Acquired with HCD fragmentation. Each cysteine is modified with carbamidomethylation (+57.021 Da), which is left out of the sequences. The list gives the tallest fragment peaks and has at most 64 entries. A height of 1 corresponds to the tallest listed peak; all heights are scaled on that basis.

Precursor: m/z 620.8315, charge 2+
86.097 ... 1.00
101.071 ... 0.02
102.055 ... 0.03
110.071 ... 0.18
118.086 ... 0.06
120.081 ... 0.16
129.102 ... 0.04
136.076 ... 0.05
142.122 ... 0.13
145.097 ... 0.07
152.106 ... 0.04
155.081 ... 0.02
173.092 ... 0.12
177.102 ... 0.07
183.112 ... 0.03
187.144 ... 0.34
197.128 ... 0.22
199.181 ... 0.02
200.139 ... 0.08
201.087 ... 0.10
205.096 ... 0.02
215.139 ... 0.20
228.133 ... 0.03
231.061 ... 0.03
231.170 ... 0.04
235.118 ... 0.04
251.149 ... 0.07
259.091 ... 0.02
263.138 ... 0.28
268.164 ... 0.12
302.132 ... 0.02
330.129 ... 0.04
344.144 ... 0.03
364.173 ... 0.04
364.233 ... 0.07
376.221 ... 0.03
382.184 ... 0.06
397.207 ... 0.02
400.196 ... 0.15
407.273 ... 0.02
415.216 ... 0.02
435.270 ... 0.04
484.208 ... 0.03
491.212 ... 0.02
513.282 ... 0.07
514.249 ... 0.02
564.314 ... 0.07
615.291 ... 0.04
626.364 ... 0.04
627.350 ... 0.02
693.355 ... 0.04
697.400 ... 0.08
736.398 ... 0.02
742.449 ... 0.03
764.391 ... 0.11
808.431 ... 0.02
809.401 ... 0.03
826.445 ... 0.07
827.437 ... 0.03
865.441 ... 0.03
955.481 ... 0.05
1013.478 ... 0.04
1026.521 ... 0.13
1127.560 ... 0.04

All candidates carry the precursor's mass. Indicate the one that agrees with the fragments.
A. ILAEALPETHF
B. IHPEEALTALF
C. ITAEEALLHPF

Answer: C
Series b and y, matched ions: 1 for A, 2 for B and 12 for C.

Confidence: 0.99
Labelled peaks: 86.097 is immonium L/I, 102.055 is immonium E, 110.071 is immonium H, 120.081 is immonium F, 145.097 is internal TA-CO, 155.081 is internal TA-H2O, 173.092 is internal TA, 187.144 is a2, 197.128 is b2-H2O, 201.087 is internal AE, 215.139 is b2, 235.118 is internal HP, 251.149 is internal LH, 259.091 is internal EE, 263.138 is y2, 268.164 is b3-H2O, 302.132 is internal TAE, 330.129 is internal AEE, 364.233 is internal LLH, 382.184 is y3-H2O, 397.207 is b4-H2O, 400.196 is y3, 415.216 is b4, 435.270 is internal ALLH, 513.282 is y4, 615.291 is b6, 626.364 is y5, 697.400 is y6, 808.431 is y7-H2O, 826.445 is y7, 955.481 is y8, 1026.521 is y9, 1127.560 is y10